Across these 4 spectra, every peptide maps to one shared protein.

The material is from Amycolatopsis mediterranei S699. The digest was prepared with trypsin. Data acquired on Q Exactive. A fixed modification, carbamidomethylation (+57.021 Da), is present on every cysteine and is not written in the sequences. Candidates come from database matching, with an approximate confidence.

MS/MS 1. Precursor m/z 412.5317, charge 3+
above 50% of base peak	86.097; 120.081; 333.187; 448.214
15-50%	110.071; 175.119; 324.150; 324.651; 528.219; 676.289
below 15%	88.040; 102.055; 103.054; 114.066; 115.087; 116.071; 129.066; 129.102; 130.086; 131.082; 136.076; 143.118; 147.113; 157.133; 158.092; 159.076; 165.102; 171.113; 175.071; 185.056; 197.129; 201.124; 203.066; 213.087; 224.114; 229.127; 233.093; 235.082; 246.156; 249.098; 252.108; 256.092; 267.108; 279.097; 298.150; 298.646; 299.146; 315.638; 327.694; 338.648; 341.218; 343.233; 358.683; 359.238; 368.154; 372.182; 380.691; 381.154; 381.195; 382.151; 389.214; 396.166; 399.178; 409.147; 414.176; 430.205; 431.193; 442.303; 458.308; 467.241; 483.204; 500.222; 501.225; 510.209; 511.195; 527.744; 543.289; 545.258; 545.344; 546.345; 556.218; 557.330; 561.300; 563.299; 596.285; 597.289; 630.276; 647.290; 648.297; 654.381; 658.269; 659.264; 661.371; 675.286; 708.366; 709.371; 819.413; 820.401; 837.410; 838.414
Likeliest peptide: FNHEFLDSAR - 99%
Peak assignments: 86.097 Imm-L/I; 88.040 Imm-D; 102.055 Imm-E; 110.071 Imm-H; 120.081 Imm-F; 131.082 int. SA-CO; 158.092 y1-NH3; 159.076 int. SA; 175.071 int. DS-CO; 175.119 y1; 185.056 int. DS-H2O; 203.066 int. DS; 224.114 int. NH-CO; 229.127 y2-NH3; 246.156 y2; 249.098 int. HE-H2O; 252.108 int. NH; 267.108 int. HE; 333.187 y3; 381.154 int. NHE; 382.151 b3-NH3; 396.166 int. HEF-H2O; 399.178 b3; 414.176 int. HEF; 430.205 y4-H2O; 448.214 y4; 500.222 a4; 510.209 b4-H2O; 511.195 b4-NH3; 528.219 b4; 543.289 y5-H2O; 561.300 y5; 647.290 a5; 675.286 b5; 708.366 y6; 837.410 y7

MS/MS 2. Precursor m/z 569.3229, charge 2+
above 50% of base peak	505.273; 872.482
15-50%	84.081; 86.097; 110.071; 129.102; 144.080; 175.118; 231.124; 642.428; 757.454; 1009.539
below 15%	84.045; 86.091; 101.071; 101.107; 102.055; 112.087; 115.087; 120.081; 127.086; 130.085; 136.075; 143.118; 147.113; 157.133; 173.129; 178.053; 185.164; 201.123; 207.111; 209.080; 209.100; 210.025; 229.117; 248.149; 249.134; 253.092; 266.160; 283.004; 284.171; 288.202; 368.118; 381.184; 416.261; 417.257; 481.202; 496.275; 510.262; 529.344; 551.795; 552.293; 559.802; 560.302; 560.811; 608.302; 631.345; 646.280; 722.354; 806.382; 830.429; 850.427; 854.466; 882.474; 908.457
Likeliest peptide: KHDDILGAIR - 99%
Peak assignments: 84.081 Imm-K-NH3; 86.097 Imm-L/I; 101.107 a1; 110.071 Imm-H; 112.087 Imm-R-NH3; 175.118 y1; 201.123 int. DI-CO; 229.117 int. DI; 248.149 b2-H2O; 249.134 b2-NH3; 253.092 int. HD; 266.160 b2; 288.202 y2; 368.118 int. HDD; 381.184 b3; 416.261 y4; 481.202 int. HDDI; 505.273 y9(2+); 529.344 y5; 560.811 parent-NH3(2+); 642.428 y6; 757.454 y7; 854.466 y8-H2O; 872.482 y8; 1009.539 y9

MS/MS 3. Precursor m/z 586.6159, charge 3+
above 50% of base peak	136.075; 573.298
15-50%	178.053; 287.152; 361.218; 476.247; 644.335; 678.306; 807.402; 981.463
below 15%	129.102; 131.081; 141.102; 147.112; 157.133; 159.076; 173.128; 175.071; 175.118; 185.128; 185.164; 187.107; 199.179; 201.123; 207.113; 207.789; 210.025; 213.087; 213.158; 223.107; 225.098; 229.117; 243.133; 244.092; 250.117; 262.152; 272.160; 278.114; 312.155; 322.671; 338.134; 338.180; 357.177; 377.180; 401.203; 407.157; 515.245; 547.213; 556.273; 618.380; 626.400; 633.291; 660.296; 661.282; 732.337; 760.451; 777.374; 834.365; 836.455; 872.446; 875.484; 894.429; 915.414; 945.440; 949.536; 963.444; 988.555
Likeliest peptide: SAIENYVSSYAPDVSR - 99%
Peak assignments: 131.081 a2; 136.075 Imm-Y; 157.133 int. AI-CO; 159.076 b2; 175.071 int. SS; 175.118 y1; 185.128 int. AI; 187.107 int. VS; 213.087 int. PD; 243.133 int. IE; 244.092 int. EN; 250.117 int. NY-CO; 262.152 y2; 272.160 b3; 278.114 int. NY; 287.152 y5(2+); 312.155 int. PDV; 322.671 y6(2+); 338.134 int. SSY; 357.177 int. IEN; 361.218 y3; 377.180 int. NYV; 401.203 b4; 407.157 int. ENY; 476.247 y4; 515.245 b5; 556.273 y5-NH3; 573.298 y5; 644.335 y6; 660.296 b6-H2O; 661.282 b6-NH3; 678.306 b6; 777.374 b7; 807.402 y7; 894.429 y8; 963.444 y9-H2O; 981.463 y9

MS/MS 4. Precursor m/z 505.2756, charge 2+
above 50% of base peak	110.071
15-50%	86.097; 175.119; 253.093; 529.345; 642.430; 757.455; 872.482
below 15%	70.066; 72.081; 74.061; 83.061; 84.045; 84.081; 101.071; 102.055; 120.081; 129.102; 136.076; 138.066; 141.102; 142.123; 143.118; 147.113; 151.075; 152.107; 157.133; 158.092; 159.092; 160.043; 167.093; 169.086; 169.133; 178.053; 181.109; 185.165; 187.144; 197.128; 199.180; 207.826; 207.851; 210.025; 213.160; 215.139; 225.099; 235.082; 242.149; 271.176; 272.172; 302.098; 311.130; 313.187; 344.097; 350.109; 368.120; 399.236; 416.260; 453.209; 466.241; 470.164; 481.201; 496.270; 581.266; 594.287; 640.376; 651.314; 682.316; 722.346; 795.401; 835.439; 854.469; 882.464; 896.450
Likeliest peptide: HDDILGAIR - 99%
Peak assignments: 86.097 Imm-L/I; 110.071 Imm-H; 158.092 y1-NH3; 175.119 y1; 225.099 a2; 235.082 b2-H2O; 242.149 int. LGA; 253.093 b2; 271.176 y2-NH3; 350.109 b3-H2O; 368.120 b3; 399.236 y4-NH3; 416.260 y4; 453.209 a4; 481.201 b4; 496.270 parent-H2O(2+); 529.345 y5; 594.287 b5; 642.430 y6; 651.314 b6; 722.346 b7; 757.455 y7; 854.469 y8-H2O; 872.482 y8

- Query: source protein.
  ATP synthase subunit alpha (atpA, A0A9R0P570).

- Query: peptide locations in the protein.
  SAIENYVSSYAPDVSR (13-28), FNHEFLDSAR (467-476), KHDDILGAIR (478-487), HDDILGAIR (479-487).

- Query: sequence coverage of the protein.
  The peptides include 36 of the 546 residues of the protein (7%).